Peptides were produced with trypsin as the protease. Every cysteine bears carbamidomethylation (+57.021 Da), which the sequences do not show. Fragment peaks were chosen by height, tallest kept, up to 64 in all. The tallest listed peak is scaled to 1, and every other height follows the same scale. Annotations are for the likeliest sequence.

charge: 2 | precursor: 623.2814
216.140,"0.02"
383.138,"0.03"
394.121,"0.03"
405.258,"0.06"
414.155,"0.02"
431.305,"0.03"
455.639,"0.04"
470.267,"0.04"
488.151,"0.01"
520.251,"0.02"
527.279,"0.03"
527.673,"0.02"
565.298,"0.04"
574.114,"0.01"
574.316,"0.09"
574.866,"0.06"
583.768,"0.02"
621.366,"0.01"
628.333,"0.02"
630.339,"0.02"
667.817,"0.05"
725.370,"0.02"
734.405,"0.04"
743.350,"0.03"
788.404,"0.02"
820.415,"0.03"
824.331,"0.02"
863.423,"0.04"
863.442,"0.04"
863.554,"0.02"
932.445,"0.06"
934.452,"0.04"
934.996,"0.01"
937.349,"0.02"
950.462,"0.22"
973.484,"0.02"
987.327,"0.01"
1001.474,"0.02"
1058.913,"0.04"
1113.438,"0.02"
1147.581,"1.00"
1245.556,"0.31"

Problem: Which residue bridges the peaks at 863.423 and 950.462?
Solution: Observed 87.039, residue mass 87.032, matched to serine (S).

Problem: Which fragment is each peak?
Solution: y(4) = 520.251, y(7) +EIT = 863.423, y(8) +S = 950.462, b(3) +S[Phospho]KS = 383.138, y(8)-H2O = 932.445, b(5)-H3PO4 = 527.279, b(6)-H3PO4 = 628.333, b(7)-H3PO4 = 743.350, b(9)-H3PO4 = 973.484, precursor = 1245.556

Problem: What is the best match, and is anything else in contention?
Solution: S[Phospho]KSEITDMVR
Certainty: 95%
Alternatives: n/a